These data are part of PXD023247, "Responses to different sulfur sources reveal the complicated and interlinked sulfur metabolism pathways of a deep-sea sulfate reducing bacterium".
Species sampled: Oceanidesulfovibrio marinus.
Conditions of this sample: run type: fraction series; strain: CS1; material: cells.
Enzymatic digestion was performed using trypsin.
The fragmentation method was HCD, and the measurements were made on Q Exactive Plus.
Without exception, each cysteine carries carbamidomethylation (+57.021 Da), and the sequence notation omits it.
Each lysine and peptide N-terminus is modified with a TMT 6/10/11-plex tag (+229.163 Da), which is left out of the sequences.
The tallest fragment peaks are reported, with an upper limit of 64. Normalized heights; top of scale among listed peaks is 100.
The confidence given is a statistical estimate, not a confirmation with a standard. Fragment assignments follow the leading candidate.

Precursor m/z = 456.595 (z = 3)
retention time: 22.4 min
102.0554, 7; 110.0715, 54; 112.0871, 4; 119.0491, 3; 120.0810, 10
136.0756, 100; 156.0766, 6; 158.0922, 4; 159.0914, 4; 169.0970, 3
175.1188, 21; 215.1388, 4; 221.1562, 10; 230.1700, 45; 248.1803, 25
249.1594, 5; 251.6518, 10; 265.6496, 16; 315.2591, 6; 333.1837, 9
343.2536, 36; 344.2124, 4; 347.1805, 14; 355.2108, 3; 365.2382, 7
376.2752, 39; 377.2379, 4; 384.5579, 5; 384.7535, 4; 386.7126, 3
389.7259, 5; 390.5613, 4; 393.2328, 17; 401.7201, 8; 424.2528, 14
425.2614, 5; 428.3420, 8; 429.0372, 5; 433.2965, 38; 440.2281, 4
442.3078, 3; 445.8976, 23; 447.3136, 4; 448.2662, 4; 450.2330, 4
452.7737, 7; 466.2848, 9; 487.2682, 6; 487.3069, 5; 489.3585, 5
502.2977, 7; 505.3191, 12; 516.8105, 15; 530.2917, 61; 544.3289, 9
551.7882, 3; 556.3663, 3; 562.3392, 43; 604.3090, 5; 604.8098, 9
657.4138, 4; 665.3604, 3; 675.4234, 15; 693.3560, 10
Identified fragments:
376.28: y1
433.30: y2
562.34: y3
675.42: y4
393.23: b1
530.29: b2
265.65: b2++
693.36: b3
347.18: b3++
544.33: y3-H2O
657.41: y4-H2O
365.24: a1
502.30: a2
665.36: a3
102.06: imm E
110.07: imm H
136.08: imm Y
230.17: tag ion
Call: YHYLEGK
Confidence: 99%
Modifications: only the fixed ones
Elemental formula: C59[13C]8H100N12[15N]2O16
Share of listed intensity explained: 58%
Backbone bonds with an ion: 6 of 6
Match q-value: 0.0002
Observed mass: 1366.763 Da